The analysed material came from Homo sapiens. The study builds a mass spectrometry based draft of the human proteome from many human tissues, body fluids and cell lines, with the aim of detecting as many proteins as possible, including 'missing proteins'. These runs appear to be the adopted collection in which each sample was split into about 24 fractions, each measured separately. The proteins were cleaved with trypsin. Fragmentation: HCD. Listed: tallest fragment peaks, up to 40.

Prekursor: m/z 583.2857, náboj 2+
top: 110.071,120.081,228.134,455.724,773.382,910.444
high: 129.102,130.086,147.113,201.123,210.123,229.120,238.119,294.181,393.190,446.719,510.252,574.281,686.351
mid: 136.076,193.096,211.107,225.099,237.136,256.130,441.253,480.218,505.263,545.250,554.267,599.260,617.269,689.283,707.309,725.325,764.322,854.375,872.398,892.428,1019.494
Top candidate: (+42.01)-NVHSGSTFFK
Conf.: 99%
Modified residues: acetylation on the N-terminus
Monoisotopic mass: 1164.5564 Da
Mass error: +0.4 ppm
Intensity explained: 82%
Residues the ladder does not order: G5-T7
Ions assigned: 110.071 = immonium H, 120.081 = immonium F, 129.102 = y1-H2O, 130.086 = y1-NH3, 147.113 = y1, 225.099 = internal HS, 228.134 = a2, 237.136 = internal VH, 238.119 = b2-H2O, 256.130 = b2, 294.181 = y2, 393.190 = b3, 441.253 = y3, 446.719 = y8-H2O++, 455.724 = y8++, 480.218 = b4, 505.263 = y9++, 574.281 = precursor-H2O++, 686.351 = y6, 707.309 = b7-H2O, 725.325 = b7, 773.382 = y7, 854.375 = b8-H2O, 872.398 = b8, 892.428 = y8-H2O, 910.444 = y8